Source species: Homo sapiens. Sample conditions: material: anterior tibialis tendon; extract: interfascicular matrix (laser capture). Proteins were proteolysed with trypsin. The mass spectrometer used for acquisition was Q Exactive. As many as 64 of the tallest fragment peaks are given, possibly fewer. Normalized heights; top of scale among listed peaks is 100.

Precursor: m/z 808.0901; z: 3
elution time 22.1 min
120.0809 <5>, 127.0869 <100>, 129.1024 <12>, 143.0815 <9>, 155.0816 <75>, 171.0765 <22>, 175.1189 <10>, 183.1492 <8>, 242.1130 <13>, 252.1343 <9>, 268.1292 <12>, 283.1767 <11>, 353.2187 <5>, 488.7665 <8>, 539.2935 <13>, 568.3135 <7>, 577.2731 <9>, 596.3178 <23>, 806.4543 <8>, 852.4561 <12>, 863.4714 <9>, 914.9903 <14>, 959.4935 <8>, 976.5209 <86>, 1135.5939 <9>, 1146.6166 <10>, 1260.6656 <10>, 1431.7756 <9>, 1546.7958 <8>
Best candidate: GPPGSAGAPGKDGLNGLP[Oxidation]GPIGPP[Oxidation]GPR
Reliability: 35%
Runners-up: anything else (prob. 65%)
Observed mass: 2421.248 Da
What each peak is: 175.1189 (y1), 539.2935 (y5), 596.3178 (y6), 806.4543 (y8), 863.4714 (y9), 976.5209 (y10), 488.7665 (y10(2+)), 1146.6166 (y12), 1260.6656 (y13), 155.0816 (b2), 252.1343 (b3), 959.4935 (y10-17), 577.2731 (b8-18), 127.0869 (a2), 143.0815 (int(P[Oxidation]G-28)), 171.0765 (int(P[Oxidation]G)), 242.1130 (int(PGS)), 268.1292 (int(P[Oxidation]GP)), 283.1767 (int(PGK))